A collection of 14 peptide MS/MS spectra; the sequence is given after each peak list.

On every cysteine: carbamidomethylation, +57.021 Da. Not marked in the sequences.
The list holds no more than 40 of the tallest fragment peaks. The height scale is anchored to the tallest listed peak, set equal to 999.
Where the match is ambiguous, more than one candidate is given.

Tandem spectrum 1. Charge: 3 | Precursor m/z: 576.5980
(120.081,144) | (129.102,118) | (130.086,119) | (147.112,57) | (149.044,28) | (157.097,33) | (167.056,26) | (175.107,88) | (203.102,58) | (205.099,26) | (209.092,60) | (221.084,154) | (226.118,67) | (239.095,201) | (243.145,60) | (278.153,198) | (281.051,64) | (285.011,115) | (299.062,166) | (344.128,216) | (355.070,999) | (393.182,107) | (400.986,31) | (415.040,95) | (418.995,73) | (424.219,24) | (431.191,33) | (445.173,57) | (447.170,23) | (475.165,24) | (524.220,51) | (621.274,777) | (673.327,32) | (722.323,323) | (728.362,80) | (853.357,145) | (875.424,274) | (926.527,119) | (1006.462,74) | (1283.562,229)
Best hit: TTNKPEGFMTPMDMK
Confidence in the match: 99%
Modifications: none | Calculated monoisotopic mass: 1726.7728 Da
Fragment ions:
(120.081,144) "imm F" | (129.102,118) "y(1)-H2O" | (130.086,119) "y(1)-NH3" | (147.112,57) "y(1)" | (149.044,28) "?" | (157.097,33) "?" | (167.056,26) "?" | (175.107,88) "a(2)" | (203.102,58) "b(2)" | (205.099,26) "GF internal" | (209.092,60) "?" | (221.084,154) "?" | (226.118,67) "?" | (239.095,201) "?" | (243.145,60) "NK internal" | (278.153,198) "y(2)" | (281.051,64) "?" | (285.011,115) "?" | (299.062,166) "?" | (344.128,216) "PMD internal" | (355.070,999) "?" | (393.182,107) "y(3)" | (400.986,31) "?" | (415.040,95) "?" | (418.995,73) "?" | (424.219,24) "?" | (431.191,33) "PEGF internal" | (445.173,57) "TPMD internal" | (447.170,23) "?" | (475.165,24) "PMDM internal" | (524.220,51) "y(4)" | (621.274,777) "y(5)" | (673.327,32) "?" | (722.323,323) "y(6)" | (728.362,80) "b(7)" | (853.357,145) "y(7)" | (875.424,274) "b(8)" | (926.527,119) "?" | (1006.462,74) "b(9)" | (1283.562,229) "y(11)"

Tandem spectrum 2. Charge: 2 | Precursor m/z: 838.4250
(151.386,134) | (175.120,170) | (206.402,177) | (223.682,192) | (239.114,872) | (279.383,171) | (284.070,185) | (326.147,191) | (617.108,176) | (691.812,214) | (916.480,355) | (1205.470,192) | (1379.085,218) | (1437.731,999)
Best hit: THSVSFTPYTPSPVR
Confidence in the match: 90%
Modifications: none | Calculated monoisotopic mass: 1674.8366 Da
Fragment ions:
(151.386,134) "?" | (175.120,170) "y(1)" | (206.402,177) "?" | (223.682,192) "?" | (239.114,872) "b(2)" | (279.383,171) "?" | (284.070,185) "?" | (326.147,191) "b(3)" | (617.108,176) "?" | (691.812,214) "?" | (916.480,355) "y(8)" | (1205.470,192) "?" | (1379.085,218) "?" | (1437.731,999) "y(13)"

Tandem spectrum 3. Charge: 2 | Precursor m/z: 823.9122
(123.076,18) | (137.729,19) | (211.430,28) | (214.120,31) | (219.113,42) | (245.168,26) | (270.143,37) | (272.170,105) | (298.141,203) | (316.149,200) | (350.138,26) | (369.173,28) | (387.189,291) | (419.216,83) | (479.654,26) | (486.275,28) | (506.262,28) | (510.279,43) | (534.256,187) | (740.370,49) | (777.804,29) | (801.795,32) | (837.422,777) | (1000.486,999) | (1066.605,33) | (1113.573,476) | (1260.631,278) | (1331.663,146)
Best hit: DSLAFIYPTETHPR
Confidence in the match: 99%
Modifications: none | Calculated monoisotopic mass: 1645.8100 Da
Fragment ions:
(123.076,18) "?" | (137.729,19) "?" | (211.430,28) "?" | (214.120,31) "?" | (219.113,42) "AF internal" | (245.168,26) "?" | (270.143,37) "?" | (272.170,105) "y(2)" | (298.141,203) "b(3)-H2O" | (316.149,200) "b(3)" | (350.138,26) "?" | (369.173,28) "b(4)-H2O" | (387.189,291) "b(4)" | (419.216,83) "y(7)(2+)" | (479.654,26) "?" | (486.275,28) "?" | (506.262,28) "a(5)" | (510.279,43) "y(4)" | (534.256,187) "b(5)" | (740.370,49) "y(6)" | (777.804,29) "?" | (801.795,32) "?" | (837.422,777) "y(7)" | (1000.486,999) "y(8)" | (1066.605,33) "?" | (1113.573,476) "y(9)" | (1260.631,278) "y(10)" | (1331.663,146) "y(11)"

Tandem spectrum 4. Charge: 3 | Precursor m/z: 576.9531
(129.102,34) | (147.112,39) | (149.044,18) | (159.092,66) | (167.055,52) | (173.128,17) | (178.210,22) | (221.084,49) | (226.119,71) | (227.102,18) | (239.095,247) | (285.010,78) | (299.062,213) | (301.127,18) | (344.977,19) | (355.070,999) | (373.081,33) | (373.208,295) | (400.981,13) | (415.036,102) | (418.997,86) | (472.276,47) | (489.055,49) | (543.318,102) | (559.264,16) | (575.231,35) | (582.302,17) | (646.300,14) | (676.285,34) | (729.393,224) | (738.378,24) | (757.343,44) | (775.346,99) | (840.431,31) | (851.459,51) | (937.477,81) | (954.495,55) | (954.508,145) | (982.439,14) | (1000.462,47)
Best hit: VTKDDSEPQWAVPEK
Confidence in the match: 99%
Modifications: none | Calculated monoisotopic mass: 1727.8366 Da
Fragment ions:
(129.102,34) "y(1)-H2O" | (147.112,39) "y(1)" | (149.044,18) "?" | (159.092,66) "imm W" | (167.055,52) "?" | (173.128,17) "a(2)" | (178.210,22) "?" | (221.084,49) "?" | (226.119,71) "?" | (227.102,18) "?" | (239.095,247) "?" | (285.010,78) "?" | (299.062,213) "?" | (301.127,18) "?" | (344.977,19) "?" | (355.070,999) "?" | (373.081,33) "?" | (373.208,295) "y(3)" | (400.981,13) "?" | (415.036,102) "?" | (418.997,86) "?" | (472.276,47) "y(4)" | (489.055,49) "?" | (543.318,102) "y(5)" | (559.264,16) "b(5)" | (575.231,35) "?" | (582.302,17) "PQWAV internal" | (646.300,14) "b(6)" | (676.285,34) "?" | (729.393,224) "y(6)" | (738.378,24) "?" | (757.343,44) "b(7)-H2O" | (775.346,99) "b(7)" | (840.431,31) "y(7)-NH3" | (851.459,51) "?" | (937.477,81) "y(8)-NH3" | (954.495,55) "?" | (954.508,145) "y(8)" | (982.439,14) "b(9)-H2O" | (1000.462,47) "b(9)"

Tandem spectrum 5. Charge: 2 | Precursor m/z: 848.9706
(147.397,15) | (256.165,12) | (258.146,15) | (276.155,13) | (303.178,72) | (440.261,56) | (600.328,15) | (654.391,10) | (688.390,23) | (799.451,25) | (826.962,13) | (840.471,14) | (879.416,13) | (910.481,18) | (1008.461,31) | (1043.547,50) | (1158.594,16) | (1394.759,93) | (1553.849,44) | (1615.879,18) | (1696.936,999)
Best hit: ALALERPLTTAAADAGR
Confidence in the match: 90%
Modifications: none | Calculated monoisotopic mass: 1695.9268 Da
Fragment ions:
(147.397,15) "?" | (256.165,12) "b(3)" | (258.146,15) "?" | (276.155,13) "?" | (303.178,72) "y(3)" | (440.261,56) "?" | (600.328,15) "y(12)(2+)" | (654.391,10) "b(6)" | (688.390,23) "?" | (799.451,25) "?" | (826.962,13) "?" | (840.471,14) "?" | (879.416,13) "?" | (910.481,18) "?" | (1008.461,31) "?" | (1043.547,50) "y(11)" | (1158.594,16) "?" | (1394.759,93) "b(14)" | (1553.849,44) "?" | (1615.879,18) "?" | (1696.936,999) "p"

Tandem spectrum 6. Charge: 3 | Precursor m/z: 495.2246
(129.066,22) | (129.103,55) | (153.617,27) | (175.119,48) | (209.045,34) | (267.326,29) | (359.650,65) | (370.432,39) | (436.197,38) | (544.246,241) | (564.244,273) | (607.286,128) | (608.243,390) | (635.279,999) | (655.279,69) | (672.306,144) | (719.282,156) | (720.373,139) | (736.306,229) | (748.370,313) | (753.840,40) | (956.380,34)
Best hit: RDYEALQGDM(+15.99)NR
Confidence in the match: 99%
Modifications: oxidation on M10 | Calculated monoisotopic mass: 1482.6521 Da
Fragment ions:
(129.066,22) "?" | (129.103,55) "?" | (153.617,27) "?" | (175.119,48) "y(1)" | (209.045,34) "?" | (267.326,29) "?" | (359.650,65) "y(6)-H2O(2+)" | (370.432,39) "?" | (436.197,38) "y(3)" | (544.246,241) "y(5)-CH4SO" | (564.244,273) "b(4)" | (607.286,128) "a(5)" | (608.243,390) "y(5)" | (635.279,999) "b(5)" | (655.279,69) "b(11)(2+)" | (672.306,144) "y(6)-CH4SO" | (719.282,156) "y(6)-NH3" | (720.373,139) "a(6)" | (736.306,229) "y(6)" | (748.370,313) "b(6)" | (753.840,40) "?" | (956.380,34) "?"

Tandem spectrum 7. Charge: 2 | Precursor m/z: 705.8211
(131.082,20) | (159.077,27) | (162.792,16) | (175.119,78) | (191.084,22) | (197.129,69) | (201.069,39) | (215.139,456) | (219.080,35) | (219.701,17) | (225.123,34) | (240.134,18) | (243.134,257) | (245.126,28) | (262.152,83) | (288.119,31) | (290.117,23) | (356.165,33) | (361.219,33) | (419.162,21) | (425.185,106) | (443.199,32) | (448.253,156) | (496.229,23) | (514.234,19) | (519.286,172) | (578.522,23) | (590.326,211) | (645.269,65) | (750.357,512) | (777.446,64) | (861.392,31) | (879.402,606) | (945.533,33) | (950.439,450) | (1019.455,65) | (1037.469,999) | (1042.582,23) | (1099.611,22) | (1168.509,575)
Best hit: ELMSAECAASVSR
Confidence in the match: 99%
Modifications: only the fixed ones | Calculated monoisotopic mass: 1409.6279 Da
Fragment ions:
(131.082,20) "SA-CO internal" | (159.077,27) "SA internal" | (162.792,16) "?" | (175.119,78) "y(1)" | (191.084,22) "MS-CO internal" | (197.129,69) "?" | (201.069,39) "MS-H2O internal" | (215.139,456) "a(2)" | (219.080,35) "MS internal" | (219.701,17) "?" | (225.123,34) "b(2)-H2O" | (240.134,18) "?" | (243.134,257) "b(2)" | (245.126,28) "y(2)-NH3" | (262.152,83) "y(2)" | (288.119,31) "SAE internal" | (290.117,23) "MSA internal" | (356.165,33) "b(3)-H2O" | (361.219,33) "y(3)" | (419.162,21) "MSAE internal" | (425.185,106) "?" | (443.199,32) "b(4)-H2O" | (448.253,156) "y(4)" | (496.229,23) "?" | (514.234,19) "b(5)-H2O" | (519.286,172) "y(5)" | (578.522,23) "?" | (590.326,211) "y(6)" | (645.269,65) "?" | (750.357,512) "y(7)" | (777.446,64) "?" | (861.392,31) "y(8)-H2O" | (879.402,606) "y(8)" | (945.533,33) "?" | (950.439,450) "y(9)" | (1019.455,65) "y(10)-H2O" | (1037.469,999) "y(10)" | (1042.582,23) "?" | (1099.611,22) "?" | (1168.509,575) "y(11)"

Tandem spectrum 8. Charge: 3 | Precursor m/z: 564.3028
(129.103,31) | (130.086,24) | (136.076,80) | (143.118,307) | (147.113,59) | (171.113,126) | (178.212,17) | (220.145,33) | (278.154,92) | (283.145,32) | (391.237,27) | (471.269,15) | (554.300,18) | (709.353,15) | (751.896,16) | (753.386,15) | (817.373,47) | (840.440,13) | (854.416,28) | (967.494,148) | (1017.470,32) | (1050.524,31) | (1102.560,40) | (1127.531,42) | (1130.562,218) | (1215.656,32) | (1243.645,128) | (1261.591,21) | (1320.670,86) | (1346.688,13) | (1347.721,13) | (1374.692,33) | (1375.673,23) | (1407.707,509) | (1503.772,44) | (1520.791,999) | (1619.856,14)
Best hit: AVLSNRPEAAQYLMK
Confidence in the match: 99%
Modifications: none | Calculated monoisotopic mass: 1689.8872 Da
Fragment ions:
(129.103,31) "y(1)-H2O" | (130.086,24) "y(1)-NH3" | (136.076,80) "imm Y" | (143.118,307) "a(2)" | (147.113,59) "y(1)" | (171.113,126) "b(2)" | (178.212,17) "?" | (220.145,33) "?" | (278.154,92) "y(2)" | (283.145,32) "?" | (391.237,27) "y(3)" | (471.269,15) "LSNR internal" | (554.300,18) "y(4)" | (709.353,15) "?" | (751.896,16) "y(13)-H2O(2+)" | (753.386,15) "?" | (817.373,47) "?" | (840.440,13) "?" | (854.416,28) "?" | (967.494,148) "?" | (1017.470,32) "?" | (1050.524,31) "y(9)" | (1102.560,40) "?" | (1127.531,42) "?" | (1130.562,218) "?" | (1215.656,32) "?" | (1243.645,128) "?" | (1261.591,21) "?" | (1320.670,86) "y(11)" | (1346.688,13) "?" | (1347.721,13) "?" | (1374.692,33) "?" | (1375.673,23) "?" | (1407.707,509) "y(12)" | (1503.772,44) "y(13)-NH3" | (1520.791,999) "y(13)" | (1619.856,14) "y(14)"

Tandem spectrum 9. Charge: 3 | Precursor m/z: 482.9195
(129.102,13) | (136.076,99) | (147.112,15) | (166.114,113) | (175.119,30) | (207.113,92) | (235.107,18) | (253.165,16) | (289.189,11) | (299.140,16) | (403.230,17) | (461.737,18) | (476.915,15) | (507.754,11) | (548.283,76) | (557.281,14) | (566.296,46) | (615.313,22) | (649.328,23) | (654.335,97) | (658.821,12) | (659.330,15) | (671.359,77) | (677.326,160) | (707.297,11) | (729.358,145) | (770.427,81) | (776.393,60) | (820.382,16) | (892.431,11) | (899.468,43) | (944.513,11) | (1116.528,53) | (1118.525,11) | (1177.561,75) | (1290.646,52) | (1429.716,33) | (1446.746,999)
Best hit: IRYDEVPQDRR
Confidence in the match: 99%
Modifications: none | Calculated monoisotopic mass: 1445.7375 Da
Fragment ions:
(129.102,13) "?" | (136.076,99) "imm Y" | (147.112,15) "?" | (166.114,113) "y(2)(2+)" | (175.119,30) "y(1)" | (207.113,92) "?" | (235.107,18) "?" | (253.165,16) "b(2)-NH3" | (289.189,11) "?" | (299.140,16) "?" | (403.230,17) "?" | (461.737,18) "?" | (476.915,15) "p-H2O(3+)" | (507.754,11) "y(8)(2+)" | (548.283,76) "b(4)" | (557.281,14) "y(4)-NH3" | (566.296,46) "?" | (615.313,22) "?" | (649.328,23) "a(5)" | (654.335,97) "y(5)-NH3" | (658.821,12) "y(10)-NH3(2+)" | (659.330,15) "?" | (671.359,77) "y(5)" | (677.326,160) "b(5)" | (707.297,11) "?" | (729.358,145) "?" | (770.427,81) "y(6)" | (776.393,60) "b(6)" | (820.382,16) "?" | (892.431,11) "?" | (899.468,43) "y(7)" | (944.513,11) "?" | (1116.528,53) "b(9)" | (1118.525,11) "?" | (1177.561,75) "y(9)" | (1290.646,52) "?" | (1429.716,33) "?" | (1446.746,999) "p"

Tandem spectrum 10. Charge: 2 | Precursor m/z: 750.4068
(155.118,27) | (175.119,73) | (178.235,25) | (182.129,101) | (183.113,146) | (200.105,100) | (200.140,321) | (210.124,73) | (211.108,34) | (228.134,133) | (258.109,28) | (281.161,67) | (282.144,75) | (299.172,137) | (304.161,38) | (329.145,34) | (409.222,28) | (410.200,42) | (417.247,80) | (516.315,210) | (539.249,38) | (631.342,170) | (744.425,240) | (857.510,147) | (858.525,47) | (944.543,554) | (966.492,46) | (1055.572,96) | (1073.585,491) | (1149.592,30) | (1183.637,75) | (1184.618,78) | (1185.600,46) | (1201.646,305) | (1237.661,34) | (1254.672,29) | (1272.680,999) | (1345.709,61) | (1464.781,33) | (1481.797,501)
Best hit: QVAQESLLDVLER
Confidence in the match: 99%
Modifications: none | Calculated monoisotopic mass: 1498.7991 Da
Fragment ions:
(155.118,27) "?" | (175.119,73) "y(1)" | (178.235,25) "?" | (182.129,101) "?" | (183.113,146) "?" | (200.105,100) "AQ internal" | (200.140,321) "a(2)" | (210.124,73) "b(2)-H2O" | (211.108,34) "b(2)-NH3" | (228.134,133) "b(2)" | (258.109,28) "QE internal" | (281.161,67) "b(3)-H2O" | (282.144,75) "b(3)-NH3" | (299.172,137) "b(3)" | (304.161,38) "y(2)" | (329.145,34) "AQE internal" | (409.222,28) "b(4)-H2O" | (410.200,42) "b(4)-NH3" | (417.247,80) "y(3)" | (516.315,210) "y(4)" | (539.249,38) "b(5)-NH3" | (631.342,170) "y(5)" | (744.425,240) "y(6)" | (857.510,147) "y(7)" | (858.525,47) "?" | (944.543,554) "y(8)" | (966.492,46) "b(9)-H2O" | (1055.572,96) "y(9)-H2O" | (1073.585,491) "y(9)" | (1149.592,30) "?" | (1183.637,75) "y(10)-H2O" | (1184.618,78) "y(10)-NH3" | (1185.600,46) "?" | (1201.646,305) "y(10)" | (1237.661,34) "?" | (1254.672,29) "y(11)-H2O" | (1272.680,999) "y(11)" | (1345.709,61) "?" | (1464.781,33) "?" | (1481.797,501) "?"

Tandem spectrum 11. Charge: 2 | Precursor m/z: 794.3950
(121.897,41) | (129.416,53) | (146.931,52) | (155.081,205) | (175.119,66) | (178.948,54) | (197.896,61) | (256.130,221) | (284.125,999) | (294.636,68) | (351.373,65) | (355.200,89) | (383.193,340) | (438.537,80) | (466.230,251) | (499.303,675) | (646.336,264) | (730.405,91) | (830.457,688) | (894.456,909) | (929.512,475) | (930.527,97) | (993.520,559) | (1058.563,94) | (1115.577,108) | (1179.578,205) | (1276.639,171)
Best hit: (-17.03)-QSLPGEVTFM(+15.99)PLNR
Confidence in the match: 99%
Modifications: cyclisation to pyroglutamate on the N-terminus and oxidation on M10 | Calculated monoisotopic mass: 1586.7763 Da
Fragment ions:
(121.897,41) "?" | (129.416,53) "?" | (146.931,52) "?" | (155.081,205) "PG internal" | (175.119,66) "y(1)" | (178.948,54) "?" | (197.896,61) "?" | (256.130,221) "?" | (284.125,999) "PGE internal" | (294.636,68) "?" | (351.373,65) "?" | (355.200,89) "SLPG internal" | (383.193,340) "PGEV internal" | (438.537,80) "?" | (466.230,251) "b(5)" | (499.303,675) "y(4)" | (646.336,264) "y(5)" | (730.405,91) "?" | (830.457,688) "y(7)-CH4SO" | (894.456,909) "y(7)" | (929.512,475) "?" | (930.527,97) "?" | (993.520,559) "y(8)" | (1058.563,94) "y(9)-CH4SO" | (1115.577,108) "?" | (1179.578,205) "y(10)" | (1276.639,171) "y(11)"

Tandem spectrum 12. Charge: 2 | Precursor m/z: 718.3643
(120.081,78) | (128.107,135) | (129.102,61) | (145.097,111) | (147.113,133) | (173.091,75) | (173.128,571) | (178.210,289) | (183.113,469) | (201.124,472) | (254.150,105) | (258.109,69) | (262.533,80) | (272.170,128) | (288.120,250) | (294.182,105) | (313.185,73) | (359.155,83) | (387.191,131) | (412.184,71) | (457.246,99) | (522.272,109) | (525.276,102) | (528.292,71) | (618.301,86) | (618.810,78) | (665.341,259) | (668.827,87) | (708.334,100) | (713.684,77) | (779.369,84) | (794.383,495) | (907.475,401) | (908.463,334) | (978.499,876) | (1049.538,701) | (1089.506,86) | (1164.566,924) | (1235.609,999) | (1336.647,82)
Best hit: VTADAALEHAYFK
Confidence in the match: 99%
Modifications: none | Calculated monoisotopic mass: 1434.7143 Da
Fragment ions:
(120.081,78) "imm F" | (128.107,135) "?" | (129.102,61) "y(1)-H2O" | (145.097,111) "TA-CO internal" | (147.113,133) "y(1)" | (173.091,75) "TA internal" | (173.128,571) "a(2)" | (178.210,289) "?" | (183.113,469) "b(2)-H2O" | (201.124,472) "b(2)" | (254.150,105) "b(3)-H2O" | (258.109,69) "ADA internal" | (262.533,80) "?" | (272.170,128) "?" | (288.120,250) "TAD internal" | (294.182,105) "y(2)" | (313.185,73) "?" | (359.155,83) "TADA internal" | (387.191,131) "b(4)" | (412.184,71) "?" | (457.246,99) "y(3)" | (522.272,109) "?" | (525.276,102) "y(9)(2+)" | (528.292,71) "?" | (618.301,86) "y(11)(2+)" | (618.810,78) "?" | (665.341,259) "y(5)" | (668.827,87) "y(12)(2+)" | (708.334,100) "?" | (713.684,77) "?" | (779.369,84) "?" | (794.383,495) "y(6)" | (907.475,401) "y(7)" | (908.463,334) "b(9)" | (978.499,876) "y(8)" | (1049.538,701) "y(9)" | (1089.506,86) "?" | (1164.566,924) "y(10)" | (1235.609,999) "y(11)" | (1336.647,82) "y(12)"

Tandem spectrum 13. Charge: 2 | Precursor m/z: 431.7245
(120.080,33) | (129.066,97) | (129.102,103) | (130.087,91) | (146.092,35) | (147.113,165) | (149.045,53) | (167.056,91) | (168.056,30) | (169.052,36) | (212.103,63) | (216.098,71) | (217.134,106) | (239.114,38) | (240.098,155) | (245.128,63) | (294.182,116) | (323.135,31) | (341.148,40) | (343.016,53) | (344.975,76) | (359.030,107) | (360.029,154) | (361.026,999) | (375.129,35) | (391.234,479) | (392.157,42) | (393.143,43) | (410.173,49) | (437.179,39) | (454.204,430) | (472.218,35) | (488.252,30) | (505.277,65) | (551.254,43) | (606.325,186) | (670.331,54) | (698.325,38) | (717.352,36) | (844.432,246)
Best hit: QQTNPFK
Confidence in the match: 99%
Modifications: none | Calculated monoisotopic mass: 861.4345 Da
Fragment ions:
(120.080,33) "imm F" | (129.066,97) "?" | (129.102,103) "y(1)-H2O" | (130.087,91) "y(1)-NH3" | (146.092,35) "?" | (147.113,165) "y(1)" | (149.045,53) "?" | (167.056,91) "?" | (168.056,30) "?" | (169.052,36) "?" | (212.103,63) "NP internal" | (216.098,71) "TN internal" | (217.134,106) "PF-CO internal" | (239.114,38) "b(2)-H2O" | (240.098,155) "b(2)-NH3" | (245.128,63) "PF internal" | (294.182,116) "y(2)" | (323.135,31) "?" | (341.148,40) "b(3)-NH3" | (343.016,53) "?" | (344.975,76) "?" | (359.030,107) "?" | (360.029,154) "?" | (361.026,999) "?" | (375.129,35) "?" | (391.234,479) "y(3)" | (392.157,42) "?" | (393.143,43) "?" | (410.173,49) "?" | (437.179,39) "?" | (454.204,430) "b(4)-H2O" | (472.218,35) "b(4)" | (488.252,30) "y(4)-NH3" | (505.277,65) "y(4)" | (551.254,43) "b(5)-H2O" | (606.325,186) "y(5)" | (670.331,54) "?" | (698.325,38) "b(6)-H2O" | (717.352,36) "y(6)-NH3" | (844.432,246) "?"

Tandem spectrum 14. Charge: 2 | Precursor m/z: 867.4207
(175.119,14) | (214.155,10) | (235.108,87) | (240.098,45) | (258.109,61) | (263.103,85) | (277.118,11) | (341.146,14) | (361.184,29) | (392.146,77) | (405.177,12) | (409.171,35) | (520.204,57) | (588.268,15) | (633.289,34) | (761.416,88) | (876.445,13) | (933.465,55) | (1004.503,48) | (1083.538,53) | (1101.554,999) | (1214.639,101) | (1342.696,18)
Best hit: DFEQLPAGDSTLVGER
Confidence in the match: 99%
Modifications: none | Calculated monoisotopic mass: 1732.8268 Da
Fragment ions:
(175.119,14) "y(1)" | (214.155,10) "?" | (235.108,87) "a(2)" | (240.098,45) "EQ-H2O internal" | (258.109,61) "EQ internal" | (263.103,85) "b(2)" | (277.118,11) "FE internal" | (341.146,14) "PAGD internal" | (361.184,29) "y(3)" | (392.146,77) "b(3)" | (405.177,12) "FEQ internal" | (409.171,35) "?" | (520.204,57) "b(4)" | (588.268,15) "?" | (633.289,34) "b(5)" | (761.416,88) "y(7)" | (876.445,13) "y(8)" | (933.465,55) "y(9)" | (1004.503,48) "y(10)" | (1083.538,53) "y(11)-H2O" | (1101.554,999) "y(11)" | (1214.639,101) "y(12)" | (1342.696,18) "y(13)"

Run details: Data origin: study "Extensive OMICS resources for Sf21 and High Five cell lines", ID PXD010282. The study's record names Spodoptera frugiperda and Trichoplusia ni. Protein digestion was performed with trypsin. Fragments with a clear isotope pattern were recalculated as singly charged ions.